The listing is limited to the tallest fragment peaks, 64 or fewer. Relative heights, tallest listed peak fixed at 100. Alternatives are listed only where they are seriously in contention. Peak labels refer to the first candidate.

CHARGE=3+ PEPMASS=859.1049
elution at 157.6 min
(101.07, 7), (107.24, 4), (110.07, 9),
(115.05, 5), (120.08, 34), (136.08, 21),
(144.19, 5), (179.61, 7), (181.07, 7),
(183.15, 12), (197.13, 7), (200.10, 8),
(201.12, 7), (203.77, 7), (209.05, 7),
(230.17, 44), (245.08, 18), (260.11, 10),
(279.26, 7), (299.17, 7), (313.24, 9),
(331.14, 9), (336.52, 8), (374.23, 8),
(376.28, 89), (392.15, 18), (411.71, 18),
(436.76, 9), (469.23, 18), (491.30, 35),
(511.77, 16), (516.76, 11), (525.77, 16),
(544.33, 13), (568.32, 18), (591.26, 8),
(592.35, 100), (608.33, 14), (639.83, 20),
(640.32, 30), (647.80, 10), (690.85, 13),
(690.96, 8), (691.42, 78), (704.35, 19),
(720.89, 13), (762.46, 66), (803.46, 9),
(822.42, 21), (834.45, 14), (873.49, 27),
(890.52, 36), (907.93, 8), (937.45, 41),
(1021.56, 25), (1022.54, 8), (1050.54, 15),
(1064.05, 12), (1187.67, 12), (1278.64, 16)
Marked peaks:
* 101.07 = imm. Q
* 120.08 = imm. F
* 136.08 = imm. Y
* 200.10 = int QA
* 201.12 = int VT
* 230.17 = cleaved tag
* 245.08 = int DE
* 260.11 = int MQ
* 299.17 = int QAV
* 331.14 = int MQA
* 376.28 = y1
* 392.15 = int DEF
* 411.71 = b5^2
* 436.76 = y6-18^2
* 469.23 = b6^2
* 491.30 = y2
* 516.76 = b7-18^2
* 525.77 = b7^2
* 544.33 = b3
* 592.35 = y3
* 639.83 = b9^2
* 640.32 = b9^2+i
* 691.42 = y4
* 704.35 = b10^2
* 762.46 = y5
* 822.42 = b5
* 873.49 = y6-17
* 890.52 = y6
* 937.45 = b6
* 1021.56 = y7
* 1022.54 = a7
* 1050.54 = b7
* 1278.64 = b9
First choice: GK[TMT6plex]EYDDLLDEFMQAVTDK[TMT6plex]
Chance of being right: 98%
Modified residues: a TMT 6/10/11-plex tag on K2 and a TMT 6/10/11-plex tag on K18; Calculated monoisotopic mass: 2574.2929 Da; Matched intensity: 78%; Protein match: Malic enzyme (ME3, A0ABI7YKI8); Location: 351-368; Protein's organism: Felis catus; Precursor neutral mass: 2574.293 Da; Order not shown by the fragments: G1-E3, Y4-D5, L8-D9

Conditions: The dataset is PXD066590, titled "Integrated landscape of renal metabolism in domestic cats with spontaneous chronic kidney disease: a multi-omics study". The sample originates from Felis catus. Recorded for this sample: material: kidney medulla. The peptides result from digestion with trypsin. The instrument used was Orbitrap Fusion Lumos.